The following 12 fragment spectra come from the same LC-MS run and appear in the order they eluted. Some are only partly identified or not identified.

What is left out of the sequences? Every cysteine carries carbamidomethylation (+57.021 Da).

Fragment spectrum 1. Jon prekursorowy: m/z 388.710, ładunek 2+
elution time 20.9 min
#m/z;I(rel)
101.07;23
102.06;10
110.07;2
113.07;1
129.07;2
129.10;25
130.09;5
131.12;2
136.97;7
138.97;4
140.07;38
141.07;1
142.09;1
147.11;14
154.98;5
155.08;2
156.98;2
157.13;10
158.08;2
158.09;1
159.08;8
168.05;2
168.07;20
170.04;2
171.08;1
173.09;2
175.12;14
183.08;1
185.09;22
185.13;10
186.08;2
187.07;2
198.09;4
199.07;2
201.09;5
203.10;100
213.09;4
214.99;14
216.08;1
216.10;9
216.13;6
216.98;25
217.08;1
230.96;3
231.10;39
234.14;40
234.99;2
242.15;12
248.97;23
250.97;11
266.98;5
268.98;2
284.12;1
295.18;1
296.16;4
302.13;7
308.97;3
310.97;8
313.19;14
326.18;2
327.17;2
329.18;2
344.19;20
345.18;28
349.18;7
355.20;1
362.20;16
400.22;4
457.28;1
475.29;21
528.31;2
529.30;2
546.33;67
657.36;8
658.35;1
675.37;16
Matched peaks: imm(Q) = 101.07 | imm(E) = 102.06 | y1-H2O = 129.10 | y1-NH3 = 130.09 | y1 = 147.11 | internal-AL-CO = 157.13 | internal-EA-CO = 173.09 | internal-EA-H2O = 183.08 | internal-AL = 185.13 | internal-QS-H2O = 198.09 | internal-EA = 201.09 | a2 = 203.10 | b2-H2O = 213.09 | internal-QS = 216.10 | y2-H2O = 216.13 | b2 = 231.10 | y2 = 234.14 | internal-LQ = 242.15 | b3-H2O = 284.12 | b3 = 302.13 | internal-ALQ = 313.19 | y6-H2O²⁺ = 329.18 | y3-H2O = 344.19 | y3-NH3 = 345.18 | y3 = 362.20 | internal-ALQS = 400.22 | y4-H2O = 457.28 | y4 = 475.29 | y5-H2O = 528.31 | y5-NH3 = 529.30 | y5 = 546.33 | y6-H2O = 657.36 | y6 = 675.37
Best candidate: TEALQSK [99%]

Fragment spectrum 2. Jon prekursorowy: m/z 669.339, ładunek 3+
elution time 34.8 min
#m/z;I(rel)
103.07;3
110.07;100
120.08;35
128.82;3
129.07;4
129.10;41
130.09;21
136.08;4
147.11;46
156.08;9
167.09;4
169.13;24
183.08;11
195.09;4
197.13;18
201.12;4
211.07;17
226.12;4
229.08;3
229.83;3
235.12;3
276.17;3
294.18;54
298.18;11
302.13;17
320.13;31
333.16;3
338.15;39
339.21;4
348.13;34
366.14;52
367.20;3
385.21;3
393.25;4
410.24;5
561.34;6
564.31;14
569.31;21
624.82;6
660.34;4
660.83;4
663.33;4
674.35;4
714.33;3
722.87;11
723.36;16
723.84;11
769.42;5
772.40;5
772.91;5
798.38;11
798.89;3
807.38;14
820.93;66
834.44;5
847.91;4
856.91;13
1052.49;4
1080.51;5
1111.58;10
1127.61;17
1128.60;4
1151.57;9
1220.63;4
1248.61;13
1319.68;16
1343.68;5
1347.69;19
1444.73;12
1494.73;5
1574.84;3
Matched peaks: imm(H) = 110.07 | imm(F) = 120.08 | y1-H2O = 129.10 | y1-NH3 = 130.09 | y1 = 147.11 | internal-GH-CO = 167.09 | internal-GH = 195.09 | y3²⁺ = 197.13 | internal-VT = 201.12 | b2-H2O = 211.07 | b2 = 229.08 | internal-HP = 235.12 | y2-H2O = 276.17 | y2 = 294.18 | internal-PVT = 298.18 | a3 = 338.15 | b3-H2O = 348.13 | b3 = 366.14 | y7-H2O²⁺ = 385.21 | y3 = 393.25 | y5 = 561.34 | y10²⁺ = 564.31 | precursor-H2O³⁺ = 663.33 | b13-H2O²⁺ = 714.33 | y13²⁺ = 722.87 | y7-H2O = 769.42 | y14²⁺ = 772.40 | y14²⁺ 13C = 772.91 | b15-H2O²⁺ = 798.38 | b15²⁺ = 807.38 | y15²⁺ = 820.93 | b16-H2O²⁺ = 847.91 | b16²⁺ = 856.91 | y10 = 1127.61 | y12 = 1343.68 | y13 = 1444.73
Best candidate: (ac)-EGHPVTSEPSRPEPAVFK [80%]

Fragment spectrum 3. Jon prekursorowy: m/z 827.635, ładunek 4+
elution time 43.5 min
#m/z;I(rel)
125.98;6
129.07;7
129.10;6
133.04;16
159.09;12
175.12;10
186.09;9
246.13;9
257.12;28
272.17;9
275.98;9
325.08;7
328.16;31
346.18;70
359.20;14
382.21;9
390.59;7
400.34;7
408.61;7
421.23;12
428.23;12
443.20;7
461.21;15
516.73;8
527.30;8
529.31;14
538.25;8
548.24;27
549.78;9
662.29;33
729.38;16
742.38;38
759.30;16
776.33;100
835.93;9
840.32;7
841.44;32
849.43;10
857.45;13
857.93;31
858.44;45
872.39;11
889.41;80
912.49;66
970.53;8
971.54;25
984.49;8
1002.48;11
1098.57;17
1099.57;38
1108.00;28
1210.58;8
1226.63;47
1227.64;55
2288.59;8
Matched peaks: imm(C(cam)) = 133.04 | imm(W) = 159.09 | y1 = 175.12 | y3 = 346.18 | b8²⁺ = 421.23 | b4 = 428.23 | y4-H2O = 443.20 | y4 = 461.21 | b5 = 527.30 | y5 = 548.24 | b10²⁺ = 549.78 | y6 = 662.29 | b7 = 742.38 | y7-NH3 = 759.30 | y7 = 776.33 | b16²⁺ = 857.93 | y8-NH3 = 872.39 | y8 = 889.41 | b9 = 912.49 | y9-H2O = 984.49 | b10 = 1098.57 | b11 = 1226.63 | b11 13C = 1227.64
Best candidate: RGVDVSQVAWQSKGDTPSSCCIINNSN(deam)GNR [98%]

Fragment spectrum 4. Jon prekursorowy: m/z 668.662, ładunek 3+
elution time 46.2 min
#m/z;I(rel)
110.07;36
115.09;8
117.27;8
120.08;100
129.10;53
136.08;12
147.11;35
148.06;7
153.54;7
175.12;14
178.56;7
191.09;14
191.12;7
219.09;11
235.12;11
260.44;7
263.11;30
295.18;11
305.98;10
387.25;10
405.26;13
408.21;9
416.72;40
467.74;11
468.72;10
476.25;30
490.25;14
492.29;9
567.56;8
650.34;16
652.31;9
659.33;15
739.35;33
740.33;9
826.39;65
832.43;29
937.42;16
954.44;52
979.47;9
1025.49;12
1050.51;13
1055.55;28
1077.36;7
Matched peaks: imm(H) = 110.07 | imm(F) = 120.08 | y1 = 175.12 | internal-HP = 235.12 | b3-H2O = 387.25 | b3 = 405.26 | b7-NH3²⁺ = 408.21 | b7²⁺ = 416.72 | y8-H2O²⁺ = 468.72 | b8²⁺ = 490.25 | y4 = 492.29 | y5 = 652.31 | y6 = 739.35 | y7 = 826.39 | b7 = 832.43 | y8-NH3 = 937.42 | y8 = 954.44 | y9 = 1025.49
Best candidate: (+26)-KLHPTDNFAQSSCFGLR [50%]

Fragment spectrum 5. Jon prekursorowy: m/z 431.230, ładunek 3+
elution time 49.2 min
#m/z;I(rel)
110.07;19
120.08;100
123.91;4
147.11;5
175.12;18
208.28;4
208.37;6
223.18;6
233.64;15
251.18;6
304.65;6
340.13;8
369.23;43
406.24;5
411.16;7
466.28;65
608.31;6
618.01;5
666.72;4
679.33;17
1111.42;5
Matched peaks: imm(H) = 110.07 | imm(F) = 120.08 | y1 = 175.12 | y4²⁺ = 233.64 | b2-H2O = 251.18 | b5²⁺ = 304.65 | internal-HSD = 340.13 | y3 = 369.23 | b3 = 406.24 | internal-HSDA = 411.16 | y4 = 466.28 | b5 = 608.31 | b6 = 679.33
Best candidate: (ac)-LLHSDAFPPPR [85%]

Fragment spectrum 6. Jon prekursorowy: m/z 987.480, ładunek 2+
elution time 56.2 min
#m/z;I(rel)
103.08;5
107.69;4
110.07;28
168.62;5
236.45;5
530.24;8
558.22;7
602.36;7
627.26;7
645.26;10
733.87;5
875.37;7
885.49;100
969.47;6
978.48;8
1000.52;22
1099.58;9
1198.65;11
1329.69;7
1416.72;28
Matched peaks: imm(H) = 110.07 | a5 = 530.24 | b5 = 558.22 | y6 = 602.36 | b6-H2O = 627.26 | b6 = 645.26 | b8 = 875.37 | y8 = 885.49 | y9 = 1000.52 | y10 = 1099.58 | y11 = 1198.65 | y12 = 1329.69 | y13 = 1416.72
Best candidate: (ac)-ASYGHSMVVDPWGTVVAR [35%]

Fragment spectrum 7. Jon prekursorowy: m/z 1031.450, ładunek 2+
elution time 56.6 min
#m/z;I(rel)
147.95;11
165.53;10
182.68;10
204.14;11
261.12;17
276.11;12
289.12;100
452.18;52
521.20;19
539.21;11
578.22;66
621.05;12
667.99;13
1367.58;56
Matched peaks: y2 = 204.14 | a2 = 261.12 | b2 = 289.12 | b3 = 452.18 | b4-H2O = 521.20 | b4 = 539.21 | b5-H2O = 578.22
Best candidate: (+26)-FDYSGVGSSDGNSEESTLGK [40%]

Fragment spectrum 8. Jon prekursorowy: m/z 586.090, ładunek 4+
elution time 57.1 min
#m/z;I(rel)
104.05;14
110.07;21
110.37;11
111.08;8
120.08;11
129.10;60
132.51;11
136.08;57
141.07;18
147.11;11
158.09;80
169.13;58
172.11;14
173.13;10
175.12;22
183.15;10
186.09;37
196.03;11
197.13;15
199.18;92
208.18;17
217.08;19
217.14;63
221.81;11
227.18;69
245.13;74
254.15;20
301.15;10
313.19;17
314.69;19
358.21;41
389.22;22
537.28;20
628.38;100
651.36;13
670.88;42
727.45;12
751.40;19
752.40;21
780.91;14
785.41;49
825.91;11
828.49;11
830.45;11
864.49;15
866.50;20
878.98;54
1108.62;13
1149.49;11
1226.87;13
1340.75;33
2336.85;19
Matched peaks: imm(M) = 104.05 | imm(Y) = 136.08 | y1-NH3 = 158.09 | internal-PV-CO = 169.13 | y1 = 175.12 | internal-PV = 197.13 | a2 = 199.18 | internal-LM-CO = 217.14 | b2 = 227.18 | internal-LM = 245.13 | internal-PVG = 254.15 | y5²⁺ = 314.69 | b3 = 358.21 | y5 = 628.38 | y12²⁺ = 670.88 | y6 = 727.45 | y13²⁺ = 752.40 | y14²⁺ = 780.91 | y7 = 828.49 | y15²⁺ = 830.45 | y16²⁺ = 878.98 | y12 = 1340.75
Best candidate: LLMLLPVGYPSKEATVPDLKR with an M+1 precursor [99%]

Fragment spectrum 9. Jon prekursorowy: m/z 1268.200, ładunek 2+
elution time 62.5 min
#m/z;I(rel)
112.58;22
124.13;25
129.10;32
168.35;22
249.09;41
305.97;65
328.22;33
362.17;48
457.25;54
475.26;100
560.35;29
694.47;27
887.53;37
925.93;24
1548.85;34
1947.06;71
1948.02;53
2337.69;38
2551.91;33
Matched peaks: y1-H2O = 129.10 | internal-TM(ox) = 249.09 | b3 = 328.22 | internal-ITM(ox) = 362.17 | b4-H2O = 457.25 | b4 = 475.26 | y9 = 887.53 | y15 = 1548.85 | y19 = 1947.06
Best candidate: IITM(ox)LPTSINAIEAYSGANGILKK with an M+1 precursor [60%]

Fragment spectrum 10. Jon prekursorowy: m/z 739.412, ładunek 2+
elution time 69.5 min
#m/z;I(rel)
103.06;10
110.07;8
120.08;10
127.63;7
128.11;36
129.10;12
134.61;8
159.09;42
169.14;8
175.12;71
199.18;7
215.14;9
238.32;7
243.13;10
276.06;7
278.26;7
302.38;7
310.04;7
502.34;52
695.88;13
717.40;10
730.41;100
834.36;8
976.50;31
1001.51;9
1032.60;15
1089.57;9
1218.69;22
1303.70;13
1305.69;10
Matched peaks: a1 = 128.11 | imm(W) = 159.09 | y1 = 175.12 | a2 = 215.14 | b2 = 243.13 | y4 = 502.34 | precursor-H2O²⁺ = 730.41 | b7 = 976.50 | y8-NH3 = 1032.60 | b8 = 1089.57 | b10 = 1303.70 | y10-NH3 = 1305.69
Best candidate: (ac)-ISWYLRDIITR [35%]

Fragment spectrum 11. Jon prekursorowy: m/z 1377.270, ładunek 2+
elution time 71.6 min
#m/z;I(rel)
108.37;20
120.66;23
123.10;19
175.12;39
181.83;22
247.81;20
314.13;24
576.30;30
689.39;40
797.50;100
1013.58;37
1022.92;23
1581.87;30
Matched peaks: y1 = 175.12 | b5 = 576.30 | b6 = 689.39 | y7 = 797.50 | y9 = 1013.58 | y14 = 1581.87
Best candidate: IYVAELIQQLQQQALSEPAVVQKR with an M+1 precursor [80%] or IYVAELIQQ(deam)LQQQALSEPAVVQKR [5%]
Deamidation and a 13C precursor both add about 1 Da.

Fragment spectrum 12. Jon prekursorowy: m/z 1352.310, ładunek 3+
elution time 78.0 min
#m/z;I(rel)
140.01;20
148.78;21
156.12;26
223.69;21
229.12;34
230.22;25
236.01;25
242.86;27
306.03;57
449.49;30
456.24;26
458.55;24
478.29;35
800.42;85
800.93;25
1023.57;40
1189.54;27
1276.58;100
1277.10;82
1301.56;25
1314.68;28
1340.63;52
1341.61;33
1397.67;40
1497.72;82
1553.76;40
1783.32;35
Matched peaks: y3 = 478.29 | y14²⁺ = 800.42 | y8 = 1023.57 | y25²⁺ = 1340.63 | y29²⁺ = 1553.76
Best candidate: GGNASNSCTVLSLLGAPCAFMGSMAPGHVADFLVADFRR with an M+1 precursor [30%] or GGN(deam)ASNSCTVLSLLGAPCAFMGSMAPGHVADFLVADFRR [15%] or GGNASN(deam)SCTVLSLLGAPCAFMGSMAPGHVADFLVADFRR [10%]
Deamidation and a 13C precursor both add about 1 Da.

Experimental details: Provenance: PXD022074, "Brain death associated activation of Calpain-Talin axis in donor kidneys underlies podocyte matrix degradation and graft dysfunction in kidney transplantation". This one is from Homo sapiens. Sample conditions: run type: fraction series; material: kidney cortex biopsy, pooled; fraction: gel slice 17. Protein cleavage by trypsin. For these measurements the instrument was Q Exactive HF.